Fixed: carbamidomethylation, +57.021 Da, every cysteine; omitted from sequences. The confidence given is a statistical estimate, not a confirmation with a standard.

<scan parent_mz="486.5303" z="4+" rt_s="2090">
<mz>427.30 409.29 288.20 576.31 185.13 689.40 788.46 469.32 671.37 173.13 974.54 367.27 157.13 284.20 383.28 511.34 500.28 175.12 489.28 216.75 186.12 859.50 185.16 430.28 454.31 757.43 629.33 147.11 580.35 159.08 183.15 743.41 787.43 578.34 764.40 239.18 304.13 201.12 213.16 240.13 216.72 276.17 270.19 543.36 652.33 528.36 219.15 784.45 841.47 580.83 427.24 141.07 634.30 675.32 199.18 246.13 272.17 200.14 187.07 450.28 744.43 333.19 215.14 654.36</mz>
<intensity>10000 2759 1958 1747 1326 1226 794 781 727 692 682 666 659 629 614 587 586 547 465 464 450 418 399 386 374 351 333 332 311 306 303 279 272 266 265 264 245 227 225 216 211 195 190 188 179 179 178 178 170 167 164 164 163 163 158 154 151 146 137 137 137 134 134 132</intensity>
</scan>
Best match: RLIAGCIGKPLGEQFRK - fairly high, 90%
Mods: only the fixed ones
Chemical formula: C86H147N27O22S
Monoisotopic mass: 1942.0935 Da
Share of listed intensity explained: 12%
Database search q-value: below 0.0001
Protein match: Exportin-5 (XPO5, F1MUF1)
Position in protein: 1102-1118
Order not fixed by the main ion series: R1-L2, P10-L11, G12-E13, F15-R16
Fragment matches: y1+ = 147.11 | b4-NH3++ = 219.15 | b2+ = 270.19 | b3+ = 383.28 | y3+ = 450.28 | b4+ = 454.31 | b5+ = 511.34 | y4+ = 578.34 | b6+ = 671.37 | y6+ = 764.40 | b7+ = 784.45 | b8+ = 841.47 | y8+ = 974.54
Likely co-fragmented peptide: IAVISGVGTR/2 at m/z 486.80, with y1+ = 175.12 | b2+ = 185.13 | y2+ = 276.17 | b3+ = 284.20 | y5+ = 489.28 | y6+ = 576.31 | y7+ = 689.40 | y8+ = 788.46 | y9+ = 859.50

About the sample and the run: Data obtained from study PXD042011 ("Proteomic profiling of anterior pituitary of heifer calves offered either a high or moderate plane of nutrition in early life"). The sample originates from Bos taurus. The sample: material: anterior pituitary; time: 21 weeks of age. Peptides were generated by digestion with trypsin. The instrument in this experiment was Q Exactive HF; ions were fragmented by HCD.